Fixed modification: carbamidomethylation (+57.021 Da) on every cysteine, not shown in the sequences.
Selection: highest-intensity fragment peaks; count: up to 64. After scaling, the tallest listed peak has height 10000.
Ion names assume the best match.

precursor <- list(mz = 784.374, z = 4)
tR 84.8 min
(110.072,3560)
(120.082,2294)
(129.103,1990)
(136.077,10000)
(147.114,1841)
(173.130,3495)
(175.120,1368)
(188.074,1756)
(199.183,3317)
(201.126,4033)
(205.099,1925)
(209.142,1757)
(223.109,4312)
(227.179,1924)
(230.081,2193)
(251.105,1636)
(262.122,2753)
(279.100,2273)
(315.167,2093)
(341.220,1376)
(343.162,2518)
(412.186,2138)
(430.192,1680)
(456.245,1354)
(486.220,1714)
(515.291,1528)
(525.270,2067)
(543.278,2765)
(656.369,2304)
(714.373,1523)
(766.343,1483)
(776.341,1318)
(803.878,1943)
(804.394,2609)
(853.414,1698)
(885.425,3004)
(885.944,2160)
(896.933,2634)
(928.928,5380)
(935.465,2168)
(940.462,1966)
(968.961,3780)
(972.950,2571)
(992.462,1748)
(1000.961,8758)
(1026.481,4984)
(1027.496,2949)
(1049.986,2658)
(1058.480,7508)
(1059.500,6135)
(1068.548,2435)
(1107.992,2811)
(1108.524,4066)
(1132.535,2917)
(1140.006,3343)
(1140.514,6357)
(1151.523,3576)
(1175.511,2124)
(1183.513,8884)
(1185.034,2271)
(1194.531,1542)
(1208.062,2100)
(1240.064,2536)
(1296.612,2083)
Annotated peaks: [(175.120, "y1"), (803.878, "y12++"), (885.425, "y13++"), (928.928, "y14++"), (1000.961, "y16++"), (1058.480, "y17++"), (1140.006, "y18++"), (1183.513, "y19++"), (1240.064, "y20++"), (1296.612, "y21++"), (940.462, "y24+++"), (201.126, "b2"), (430.192, "b5"), (543.278, "b6"), (656.369, "b7"), (853.414, "y13-CH4SO++"), (896.933, "y14-CH4SO++"), (968.961, "y16-CH4SO++"), (992.462, "y16-NH3++"), (1026.481, "y17-CH4SO++"), (1151.523, "y19-CH4SO++"), (1208.062, "y20-CH4SO++"), (412.186, "b5-H2O"), (525.270, "b6-H2O"), (1140.514, "b21-H2O++"), (173.130, "a2"), (199.183, "internal LL-CO"), (223.109, "internal SY-CO"), (227.179, "internal LL"), (230.081, "internal DGG"), (251.105, "internal SY"), (279.100, "internal YD"), (341.220, "internal GGLL"), (343.162, "internal DGGL"), (136.077, "Imm-Y")]
Top hit: LSDGGLLLSYDGSSYTTYM(+15.99)KEEVDRYR, probability 99%
Modified residues: oxidation on M19; Calculated monoisotopic mass: 3133.4550 Da; Matched intensity: 64%; Protein match: Acetyl-CoA carboxylase 1 (ACACA, Q13085); Residues: 709-735; Protein's organism: Homo sapiens; Neutral mass: 3133.467 Da; Order not fixed by the main ion series: L1-S2, G12-S13, T16-Y26

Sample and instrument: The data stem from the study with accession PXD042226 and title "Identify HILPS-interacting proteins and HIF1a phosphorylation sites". The biological material was derived from Homo sapiens. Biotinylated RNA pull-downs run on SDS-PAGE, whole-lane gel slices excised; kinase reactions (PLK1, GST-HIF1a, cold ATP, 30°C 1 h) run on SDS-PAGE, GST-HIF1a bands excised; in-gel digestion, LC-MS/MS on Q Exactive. Sample details: material: RNA pull-down eluate; treatment: bait: biotinylated antisense HILPS RNA (control). The protease here was trypsin. Spectra were acquired by HCD fragmentation; the instrument was Q Exactive.